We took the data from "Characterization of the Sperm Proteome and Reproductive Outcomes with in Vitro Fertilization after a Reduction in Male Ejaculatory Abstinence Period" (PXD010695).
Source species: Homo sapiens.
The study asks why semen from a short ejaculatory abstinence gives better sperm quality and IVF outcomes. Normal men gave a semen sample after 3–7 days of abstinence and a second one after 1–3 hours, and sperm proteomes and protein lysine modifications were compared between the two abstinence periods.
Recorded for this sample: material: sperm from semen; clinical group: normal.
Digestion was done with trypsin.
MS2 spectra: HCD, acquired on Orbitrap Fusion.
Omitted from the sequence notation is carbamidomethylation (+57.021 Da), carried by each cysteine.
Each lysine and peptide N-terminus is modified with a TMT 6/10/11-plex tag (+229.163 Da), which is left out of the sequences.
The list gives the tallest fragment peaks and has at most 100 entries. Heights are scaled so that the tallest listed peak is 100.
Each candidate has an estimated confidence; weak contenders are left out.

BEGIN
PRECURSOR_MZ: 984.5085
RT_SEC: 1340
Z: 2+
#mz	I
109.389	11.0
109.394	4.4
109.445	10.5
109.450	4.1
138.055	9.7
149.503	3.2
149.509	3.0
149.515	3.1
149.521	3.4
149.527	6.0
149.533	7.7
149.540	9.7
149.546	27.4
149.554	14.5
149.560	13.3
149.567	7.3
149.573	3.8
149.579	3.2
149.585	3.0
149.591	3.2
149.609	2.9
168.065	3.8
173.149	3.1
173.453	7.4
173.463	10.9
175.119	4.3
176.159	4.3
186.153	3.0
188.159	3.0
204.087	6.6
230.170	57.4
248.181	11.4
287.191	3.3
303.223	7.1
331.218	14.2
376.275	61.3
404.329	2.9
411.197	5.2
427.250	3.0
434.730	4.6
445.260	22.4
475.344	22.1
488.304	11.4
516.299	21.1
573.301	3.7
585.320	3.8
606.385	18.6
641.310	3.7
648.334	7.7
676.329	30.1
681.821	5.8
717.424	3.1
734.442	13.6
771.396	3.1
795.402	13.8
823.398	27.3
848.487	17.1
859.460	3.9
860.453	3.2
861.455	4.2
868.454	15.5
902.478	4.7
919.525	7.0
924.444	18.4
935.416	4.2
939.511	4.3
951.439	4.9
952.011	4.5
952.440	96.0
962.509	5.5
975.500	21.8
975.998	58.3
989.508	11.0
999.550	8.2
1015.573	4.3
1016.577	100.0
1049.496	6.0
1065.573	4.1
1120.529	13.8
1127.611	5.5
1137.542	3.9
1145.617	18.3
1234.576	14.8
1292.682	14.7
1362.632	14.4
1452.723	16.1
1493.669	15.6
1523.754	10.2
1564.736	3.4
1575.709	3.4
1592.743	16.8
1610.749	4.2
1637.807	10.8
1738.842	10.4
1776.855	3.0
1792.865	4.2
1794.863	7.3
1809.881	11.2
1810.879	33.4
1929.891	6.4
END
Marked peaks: 376.275 is y1; 475.344 is y2; 606.385 is y3; 734.442 is y4; 848.487 is y5; 919.525 is y6; 1016.577 is y7; 1145.617 is y8; 1292.682 is y9; 1452.723 is y10; 1523.754 is y11; 1637.807 is y12; 331.218 is b1; 445.260 is b2; 516.299 is b3; 676.329 is b4; 823.398 is b5; 952.440 is b6; 1049.496 is b7; 1120.529 is b8; 1234.576 is b9; 1362.632 is b10; 1493.669 is b11; 1592.743 is b12; 717.424 is y4-NH3; 999.550 is y7-NH3; 1127.611 is y8-H2O; 427.250 is b2-H2O; 935.416 is b6-NH3; 1575.709 is b12-NH3; 303.223 is a1; 488.304 is a3; 648.334 is a4; 795.402 is a5; 924.444 is a6; 1564.736 is a12; 975.500 is prec-H2O++; 975.998 is prec-NH3++; 411.197 is internal-PANQ; 641.310 is internal-PANQMV; 230.170 is intact tag
Interpretation: TNACFEPANQMVK (firm)
Molecular formula: C79[13C]8H140N20[15N]2O25S2
Intensity explained: 68%
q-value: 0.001
Observed mass: 1967.002 Da
Residues the ladder does not order: none